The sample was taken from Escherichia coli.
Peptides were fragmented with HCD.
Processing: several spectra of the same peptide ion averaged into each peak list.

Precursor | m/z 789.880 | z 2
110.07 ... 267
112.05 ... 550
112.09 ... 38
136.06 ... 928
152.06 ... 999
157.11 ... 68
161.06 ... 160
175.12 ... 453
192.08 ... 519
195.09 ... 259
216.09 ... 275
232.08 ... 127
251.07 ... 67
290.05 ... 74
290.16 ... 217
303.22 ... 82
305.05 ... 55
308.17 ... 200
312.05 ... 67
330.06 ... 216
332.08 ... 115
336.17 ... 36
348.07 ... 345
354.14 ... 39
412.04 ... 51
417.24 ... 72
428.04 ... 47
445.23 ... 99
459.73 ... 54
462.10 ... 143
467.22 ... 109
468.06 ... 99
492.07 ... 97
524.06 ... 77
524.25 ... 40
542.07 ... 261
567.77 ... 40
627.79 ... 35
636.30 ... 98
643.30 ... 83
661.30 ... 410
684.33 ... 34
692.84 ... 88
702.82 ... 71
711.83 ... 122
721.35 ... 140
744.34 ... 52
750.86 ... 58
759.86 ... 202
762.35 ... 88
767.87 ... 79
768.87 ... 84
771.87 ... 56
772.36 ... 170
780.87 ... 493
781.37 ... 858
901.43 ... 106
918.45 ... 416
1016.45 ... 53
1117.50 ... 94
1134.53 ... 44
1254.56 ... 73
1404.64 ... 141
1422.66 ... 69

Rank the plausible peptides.
HGLHTDASHRYER
Estimated confidence: 0.99

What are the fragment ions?
- imm(H), 110.07
- imm(R-NH3), 112.09
- y1-H2O, 157.11
- y1, 175.12
- b2, 195.09
- b3-H2O, 290.16
- b3, 308.17
- int(HTD), 354.14
- a4, 417.24
- b4, 445.23
- y7(2+), 459.73
- y3, 467.22
- y9(2+), 567.77
- y10-NH3(2+), 627.79
- y10(2+), 636.30
- b6-H2O, 643.30
- b6, 661.30
- y11-NH3(2+), 684.33
- y11(2+), 692.84
- b12(2+), 702.82
- y12(2+), 721.35
- precursor-H2O(2+), 780.87
- precursor-NH3(2+), 781.37
- y7-NH3, 901.43
- y7, 918.45
- y8-NH3, 1016.45
- y9-NH3, 1117.50
- y9, 1134.53
- y10-NH3, 1254.56
- b12, 1404.64